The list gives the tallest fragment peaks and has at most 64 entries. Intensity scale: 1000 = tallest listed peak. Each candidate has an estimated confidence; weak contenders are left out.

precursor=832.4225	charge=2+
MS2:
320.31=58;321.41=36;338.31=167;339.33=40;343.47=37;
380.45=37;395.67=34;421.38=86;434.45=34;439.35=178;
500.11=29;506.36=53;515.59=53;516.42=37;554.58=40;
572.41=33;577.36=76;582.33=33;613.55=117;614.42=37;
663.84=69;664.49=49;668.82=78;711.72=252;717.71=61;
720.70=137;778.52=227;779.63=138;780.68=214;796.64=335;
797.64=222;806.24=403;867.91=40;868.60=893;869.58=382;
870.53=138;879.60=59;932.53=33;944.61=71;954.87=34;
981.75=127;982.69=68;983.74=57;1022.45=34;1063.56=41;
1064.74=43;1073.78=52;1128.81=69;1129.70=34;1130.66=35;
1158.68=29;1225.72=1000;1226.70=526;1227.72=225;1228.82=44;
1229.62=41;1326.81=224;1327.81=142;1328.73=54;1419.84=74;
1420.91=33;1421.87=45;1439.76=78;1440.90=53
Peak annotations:
320.31: b3-H2O
338.31: b3
421.38: b4-H2O
439.35: b4
506.36: y4
577.36: y5
613.55: y11²⁺
711.72: y13-H2O²⁺
720.70: y13²⁺
778.52: b7-H2O
779.63: b7-H2O iso1
796.64: b7
797.64: b7 iso1
868.60: y8
869.58: y8 iso1
932.53: b9-H2O
981.75: y9
982.69: y9 iso1
1128.81: y10
1129.70: y10 iso1
1158.68: b11
1225.72: y11
1226.70: y11 iso1
1326.81: y12
1327.81: y12 iso1
1421.87: y13-H2O
Candidate: SHLTPFLPGHAAMER
Probability correct: 0.99
Alternative assignments: none
Mods: none
Intensity explained: 69%

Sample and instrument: Proteins were cut into peptides with trypsin. Recorded on LTQ Orbitrap Velos. Fragments were measured at unit resolution, so match them within 0.5 m/z.